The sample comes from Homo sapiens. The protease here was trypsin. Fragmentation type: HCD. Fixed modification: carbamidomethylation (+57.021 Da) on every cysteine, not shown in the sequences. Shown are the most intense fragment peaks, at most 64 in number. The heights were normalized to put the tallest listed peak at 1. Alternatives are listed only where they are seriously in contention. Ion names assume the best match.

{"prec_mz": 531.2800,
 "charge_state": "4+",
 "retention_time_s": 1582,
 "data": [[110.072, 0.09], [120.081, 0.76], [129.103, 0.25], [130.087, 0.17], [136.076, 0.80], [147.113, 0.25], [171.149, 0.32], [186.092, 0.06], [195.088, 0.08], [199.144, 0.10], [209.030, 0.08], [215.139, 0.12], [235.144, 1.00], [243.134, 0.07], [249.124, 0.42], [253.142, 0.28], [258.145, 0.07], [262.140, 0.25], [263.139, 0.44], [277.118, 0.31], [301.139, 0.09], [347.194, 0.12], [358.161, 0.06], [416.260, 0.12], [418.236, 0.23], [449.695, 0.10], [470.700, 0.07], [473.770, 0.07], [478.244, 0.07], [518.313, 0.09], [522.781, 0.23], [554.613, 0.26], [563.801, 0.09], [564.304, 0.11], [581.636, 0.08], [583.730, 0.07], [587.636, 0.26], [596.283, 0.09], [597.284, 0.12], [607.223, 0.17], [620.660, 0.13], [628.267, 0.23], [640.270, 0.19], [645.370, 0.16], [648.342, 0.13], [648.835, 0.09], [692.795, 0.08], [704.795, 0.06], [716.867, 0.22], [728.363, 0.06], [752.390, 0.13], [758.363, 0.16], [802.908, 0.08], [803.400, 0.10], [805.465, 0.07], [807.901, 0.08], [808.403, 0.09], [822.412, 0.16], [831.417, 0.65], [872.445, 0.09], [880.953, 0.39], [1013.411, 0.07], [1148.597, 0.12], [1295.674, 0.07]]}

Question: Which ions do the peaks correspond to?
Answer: 147.113 is y1; 416.260 is y7²⁺; 473.770 is y8²⁺; 1148.597 is y10; 1295.674 is y11; 648.342 is y11²⁺; 716.867 is y12²⁺; 478.244 is y12³⁺; 752.390 is y13²⁺; 802.908 is y14²⁺; 831.417 is y15²⁺; 554.613 is y15³⁺; 880.953 is y16²⁺; 587.636 is y16³⁺; 620.660 is y17³⁺; 263.139 is b2; 129.103 is y1-H2O; 130.087 is y1-NH3; 822.412 is y15-H2O²⁺; 872.445 is y16-NH3²⁺; 235.144 is a2; 171.149 is int. VV-CO; 199.144 is int. VV; 258.145 is int. VGT; 110.072 is immonium H; 120.081 is immonium F; 136.076 is immonium Y

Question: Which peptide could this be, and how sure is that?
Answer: VYVVGTAHFSDDSKRDVVK
Conf.: 99%
Other candidates: n/a

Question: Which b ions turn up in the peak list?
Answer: b2.

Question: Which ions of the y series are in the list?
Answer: y1, y7, y8, y10, y11, y12, y13, y14, y15, y16 and y17.